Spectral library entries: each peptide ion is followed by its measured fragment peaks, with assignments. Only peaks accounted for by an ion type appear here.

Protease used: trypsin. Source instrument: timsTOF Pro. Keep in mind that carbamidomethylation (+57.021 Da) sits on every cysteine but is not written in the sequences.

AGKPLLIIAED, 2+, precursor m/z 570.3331
324.2260	109	internal PLL
437.3120	60	internal PLLI
467.2970	60	b5
550.3980	85	internal PLLII
580.3810	303	b6
693.4660	999	b7
806.5450	387	b8
849.5850	53	a9
877.5760	218	b9
Probability: 98%